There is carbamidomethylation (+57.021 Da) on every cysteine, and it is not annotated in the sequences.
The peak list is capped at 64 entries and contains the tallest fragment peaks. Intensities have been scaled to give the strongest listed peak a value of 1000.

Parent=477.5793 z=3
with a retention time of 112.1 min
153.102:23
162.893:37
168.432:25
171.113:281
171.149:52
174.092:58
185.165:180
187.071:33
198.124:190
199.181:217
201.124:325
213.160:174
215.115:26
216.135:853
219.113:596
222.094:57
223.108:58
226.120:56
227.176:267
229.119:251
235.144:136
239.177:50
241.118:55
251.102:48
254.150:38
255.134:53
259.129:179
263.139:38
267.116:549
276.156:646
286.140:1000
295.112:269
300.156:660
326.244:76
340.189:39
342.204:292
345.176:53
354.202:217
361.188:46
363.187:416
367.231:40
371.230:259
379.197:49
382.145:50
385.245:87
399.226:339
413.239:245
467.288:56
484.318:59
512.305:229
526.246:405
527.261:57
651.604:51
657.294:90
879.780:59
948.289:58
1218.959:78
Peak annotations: y_2 +KE = 276.156 | y_3 +S = 363.187 | y_5 +M(+15.99)F = 657.294 | b_2 +VA = 171.113 | b_3 +D = 286.140 | b_4 +L = 399.226 | b_5 +L = 512.305 | y_2-NH3 = 259.129 | y_3-H2O = 345.176 | b_2-H2O = 153.102 | a_4 = 371.230 | a_5 = 484.318 | internal-ADL = 300.156 | internal-LLV = 326.244 | internal-DLL = 342.204 | internal-M(+15.99)FS = 382.145 | internal-ADLL = 413.239
ID: VADLLVYM(+15.99)FSKE
ID confidence: 99%
Also possible: none found
Modifications: oxidation on M8
Formula: C66H103N13O20S
Monoisotopic mass: 1429.7163 Da
Mass error: -0.2 ppm
Matched intensity: 45%
Backbone bonds with an ion: 7 of 11
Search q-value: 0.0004
Observed mass: 1429.716 Da
Order not fixed by the main ion series: V1-A2, V6-Y7, M8-F9, K11-E12

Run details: Tissue lysis, acetone precipitation, reduction and alkylation, trypsin digestion, ZipTip C18 cleanup; nano-LC on a 50 cm PepMap C18 column with a Q Exactive, data-dependent top-10 HCD, label-free quantification. Recorded for this sample: organism: Carassius carassius. Proteolytic enzyme: trypsin. Spectra were acquired on Q Exactive.